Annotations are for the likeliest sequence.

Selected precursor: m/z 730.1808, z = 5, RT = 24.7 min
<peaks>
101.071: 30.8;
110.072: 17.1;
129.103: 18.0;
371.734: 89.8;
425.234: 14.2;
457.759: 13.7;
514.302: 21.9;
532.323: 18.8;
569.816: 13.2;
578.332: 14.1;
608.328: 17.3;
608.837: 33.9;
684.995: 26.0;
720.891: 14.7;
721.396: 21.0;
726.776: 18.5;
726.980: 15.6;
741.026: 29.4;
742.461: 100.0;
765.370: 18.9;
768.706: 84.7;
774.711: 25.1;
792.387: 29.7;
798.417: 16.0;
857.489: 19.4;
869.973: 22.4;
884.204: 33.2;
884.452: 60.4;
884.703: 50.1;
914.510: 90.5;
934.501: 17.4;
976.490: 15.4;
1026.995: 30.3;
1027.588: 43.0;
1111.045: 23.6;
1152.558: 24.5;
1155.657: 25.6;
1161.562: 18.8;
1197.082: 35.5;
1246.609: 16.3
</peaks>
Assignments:
y4+ 532.323
y6+ +PI 742.461
y6++ 371.734
y7+ +D 857.489
y8+ +G 914.510
y8++ 457.759
y9+ +I 1027.588
y9++ 514.302
y10+ +Q 1155.657
y10++ 578.332
y17++ 869.973
y18++ +E 934.501
b7+ 721.396
b9++ +GA 425.234
b15++ 765.370
b20++ 1026.995
b20+++ 684.995
b22++ +PA 1111.045
b22+++ 741.026
b23++ +T 1161.562
b23+++ 774.711
b24++ +A 1197.082
b25++ +V 1246.609
y1-H2O+ 129.103
y10-NH3++ 569.816
b23-H2O++ 1152.558
parent-NH3^5 726.776
immonium Q 101.071
immonium H 110.072
parent-NH3^5 iso1 726.980
Peptide: IGKDGIHGATFSSEELHEGSPATAVQIGDPITQRK (90%)
PTMs: none; Molecular formula: C157H252N46O54; Precursor mass error: +7.9 ppm; Share of listed intensity explained: 71%; Cleavages seen: 15 of 34; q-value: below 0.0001; From protein: Phosphoribosylformylglycinamidine synthase subunit PurL (purL, Q726B8); Residues: 275-309; Measured neutral mass: 3645.868 Da

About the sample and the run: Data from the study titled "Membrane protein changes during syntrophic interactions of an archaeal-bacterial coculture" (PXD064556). The study covers Nitratidesulfovibrio vulgaris str. Hildenborough and Methanococcus maripaludis S2. Sample conditions: material: whole cells; medium: CCMA medium, anaerobic, 37 °C; time: stationary phase. The digesting enzyme was trypsin. Data were collected with HCD fragmentation on Orbitrap Exploris 480.